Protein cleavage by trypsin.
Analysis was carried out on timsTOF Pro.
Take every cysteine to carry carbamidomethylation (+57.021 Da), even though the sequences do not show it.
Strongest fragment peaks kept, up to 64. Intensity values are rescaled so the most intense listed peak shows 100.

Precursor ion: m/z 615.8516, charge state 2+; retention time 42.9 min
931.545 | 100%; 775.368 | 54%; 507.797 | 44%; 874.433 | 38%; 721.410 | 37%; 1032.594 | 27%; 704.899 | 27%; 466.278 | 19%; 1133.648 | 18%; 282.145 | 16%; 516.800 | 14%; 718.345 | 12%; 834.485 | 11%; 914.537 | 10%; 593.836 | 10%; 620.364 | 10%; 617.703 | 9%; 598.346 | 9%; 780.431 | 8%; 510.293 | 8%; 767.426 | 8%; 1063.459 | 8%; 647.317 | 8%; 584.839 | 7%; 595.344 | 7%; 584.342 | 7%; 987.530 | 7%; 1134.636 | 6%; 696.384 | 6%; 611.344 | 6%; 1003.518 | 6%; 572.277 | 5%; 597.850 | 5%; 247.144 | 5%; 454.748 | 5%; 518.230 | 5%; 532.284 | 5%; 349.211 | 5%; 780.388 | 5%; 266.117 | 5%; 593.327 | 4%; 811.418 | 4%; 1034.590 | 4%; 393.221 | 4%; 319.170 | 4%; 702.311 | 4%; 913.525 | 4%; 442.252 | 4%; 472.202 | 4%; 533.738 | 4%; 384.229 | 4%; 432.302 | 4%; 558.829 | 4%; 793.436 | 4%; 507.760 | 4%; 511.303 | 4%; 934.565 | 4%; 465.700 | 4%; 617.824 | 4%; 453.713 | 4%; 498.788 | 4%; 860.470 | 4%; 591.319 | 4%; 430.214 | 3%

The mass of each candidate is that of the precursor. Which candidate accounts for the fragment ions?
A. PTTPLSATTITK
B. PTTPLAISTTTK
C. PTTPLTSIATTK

Option: C; peptide: PTTPLTSIATTK.

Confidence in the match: 99%
Labelled peaks: 282.145: b3-H2O | 349.211: y3 | 466.278: y9^2 | 507.797: y10-H2O^2 | 510.293: b5 | 516.800: y10^2 | 593.327: b6-H2O | 611.344: b6 | 620.364: y6 | 721.410: y7 | 793.436: b8-H2O | 834.485: y8 | 913.525: y9-H2O | 931.545: y9 | 1032.594: y10 | 1133.648: y11